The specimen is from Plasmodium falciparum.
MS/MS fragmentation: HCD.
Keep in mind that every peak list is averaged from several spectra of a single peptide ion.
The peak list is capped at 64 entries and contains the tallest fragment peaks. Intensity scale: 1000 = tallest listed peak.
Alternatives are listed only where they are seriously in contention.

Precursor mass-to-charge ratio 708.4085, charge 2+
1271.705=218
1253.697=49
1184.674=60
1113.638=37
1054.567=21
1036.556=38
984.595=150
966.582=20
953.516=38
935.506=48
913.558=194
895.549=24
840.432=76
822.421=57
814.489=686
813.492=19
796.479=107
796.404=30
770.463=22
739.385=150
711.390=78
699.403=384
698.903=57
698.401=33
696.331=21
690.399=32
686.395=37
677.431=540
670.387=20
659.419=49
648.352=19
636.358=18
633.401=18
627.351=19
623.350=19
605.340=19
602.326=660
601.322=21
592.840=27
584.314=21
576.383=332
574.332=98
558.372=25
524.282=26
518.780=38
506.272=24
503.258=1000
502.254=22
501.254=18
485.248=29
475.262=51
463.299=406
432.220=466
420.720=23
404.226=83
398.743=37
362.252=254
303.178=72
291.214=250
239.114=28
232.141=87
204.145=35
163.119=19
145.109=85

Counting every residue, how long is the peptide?
Number of residues: 11.

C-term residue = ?
Residue: lysine (K).

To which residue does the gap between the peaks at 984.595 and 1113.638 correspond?
The match is glutamate (E): gap 129.043, residue mass 129.043.

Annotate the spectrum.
{"291.214": "y1", "362.252": "y2", "463.299": "y3", "576.383": "y4", "677.431": "y5", "814.489": "y6", "913.558": "y7", "984.595": "y8", "1113.638": "y9", "1184.674": "y10", "592.840": "y10++", "232.141": "b1", "303.178": "b2", "432.220": "b3", "503.258": "b4", "602.326": "b5", "739.385": "b6", "840.432": "b7", "420.720": "b7++", "953.516": "b8", "1054.567": "b9", "558.372": "y4-H2O", "659.419": "y5-H2O", "796.479": "y6-H2O", "398.743": "y6-H2O++", "895.549": "y7-H2O", "966.582": "y8-H2O", "485.248": "b4-H2O", "584.314": "b5-H2O", "822.421": "b7-H2O", "935.506": "b8-H2O", "1036.556": "b9-H2O", "518.780": "b9-H2O++", "204.145": "a1", "404.226": "a3", "475.262": "a4", "574.332": "a5", "711.390": "a6", "699.403": "parent-H2O++", "239.114": "int. HT", "145.109": "intact tag"}

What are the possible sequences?
(itraq4)-SAEAVHTLTAK(itraq4) 99%

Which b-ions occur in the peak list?
b1, b2, b3, b4, b5, b6, b7, b8 and b9.

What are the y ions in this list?
y1, y2, y3, y4, y5, y6, y7, y8, y9 and y10.

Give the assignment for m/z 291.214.
At m/z 291.214 the ion is y1, which denotes the last residue (K), charge 1+.